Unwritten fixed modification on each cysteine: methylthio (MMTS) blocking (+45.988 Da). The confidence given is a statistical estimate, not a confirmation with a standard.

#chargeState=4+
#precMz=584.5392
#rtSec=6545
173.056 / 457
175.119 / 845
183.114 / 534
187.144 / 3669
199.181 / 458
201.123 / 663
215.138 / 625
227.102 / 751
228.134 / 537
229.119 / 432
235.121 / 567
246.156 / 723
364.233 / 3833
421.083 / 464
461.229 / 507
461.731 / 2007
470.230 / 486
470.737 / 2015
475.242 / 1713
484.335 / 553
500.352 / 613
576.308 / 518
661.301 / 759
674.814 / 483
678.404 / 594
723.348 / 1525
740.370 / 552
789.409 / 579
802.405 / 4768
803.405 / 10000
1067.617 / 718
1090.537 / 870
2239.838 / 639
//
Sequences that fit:
#1 VQSEYLGIPEEGPFKADHYR (0.90)
Modifications: none | Matched intensity: 16% | Backbone bonds with an ion: 8 of 19 | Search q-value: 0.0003 | Organism: Saccharomyces cerevisiae | Precursor neutral mass: 2334.128 Da
Assignments: 175.119 -> y1, 475.242 -> y3, 661.301 -> y5, 789.409 -> y6, 1090.537 -> y9, 674.814 -> y11²⁺, 723.348 -> y12²⁺, 228.134 -> b2

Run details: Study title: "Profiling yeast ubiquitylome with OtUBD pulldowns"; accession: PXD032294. Organism: Saccharomyces cerevisiae. Sample details: material: whole cell lysate, affinity pulldown eluate; medium: YPD; time: mid-exponential phase. Digestion was done with trypsin. Measured on Q Exactive.